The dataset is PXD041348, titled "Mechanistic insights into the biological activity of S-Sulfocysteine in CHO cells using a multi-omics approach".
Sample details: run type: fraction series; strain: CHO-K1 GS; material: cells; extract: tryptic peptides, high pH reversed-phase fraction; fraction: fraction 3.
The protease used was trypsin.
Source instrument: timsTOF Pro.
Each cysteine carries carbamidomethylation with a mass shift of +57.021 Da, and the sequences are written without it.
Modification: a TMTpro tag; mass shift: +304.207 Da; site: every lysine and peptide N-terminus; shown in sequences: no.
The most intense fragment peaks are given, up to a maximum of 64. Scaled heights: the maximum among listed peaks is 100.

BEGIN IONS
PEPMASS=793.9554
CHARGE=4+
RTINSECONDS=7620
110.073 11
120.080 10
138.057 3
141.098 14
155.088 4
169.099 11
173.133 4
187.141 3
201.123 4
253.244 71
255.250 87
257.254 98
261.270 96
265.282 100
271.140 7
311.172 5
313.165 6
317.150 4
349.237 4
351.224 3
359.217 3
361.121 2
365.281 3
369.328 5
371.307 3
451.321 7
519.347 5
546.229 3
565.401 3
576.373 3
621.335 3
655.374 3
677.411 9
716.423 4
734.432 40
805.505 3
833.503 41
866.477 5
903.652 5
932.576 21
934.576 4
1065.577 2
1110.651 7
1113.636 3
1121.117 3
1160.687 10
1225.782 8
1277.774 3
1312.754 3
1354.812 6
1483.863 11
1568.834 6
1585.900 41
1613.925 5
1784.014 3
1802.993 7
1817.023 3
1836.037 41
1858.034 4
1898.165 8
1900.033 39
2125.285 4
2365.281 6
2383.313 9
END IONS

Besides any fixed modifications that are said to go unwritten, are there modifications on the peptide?
Yes. The peptide carries the following: oxidation on M13.

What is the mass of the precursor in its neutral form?
Neutral mass = 4 × (m/z − 1.00728) = 3171.792 Da.

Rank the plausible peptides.
TIGTGVVIDIPAM(ox)TEEDKNIK
Confidence in the match: 0.99

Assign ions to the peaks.
y1+ = 451.321, b2+ = 519.347, b3+ = 576.373, b4+ = 677.411, b5-H2O+ = 716.423, b5+ = 734.432, b6+ = 833.503, y9++ = 866.477, b7+ = 932.576, y14++ = 1121.117, b9+ = 1160.687, y5+ = 1225.782, y6+ = 1354.812, y7+ = 1483.863, y10+ = 1802.993, y11-CH4SO+ = 1836.037, y11+ = 1900.033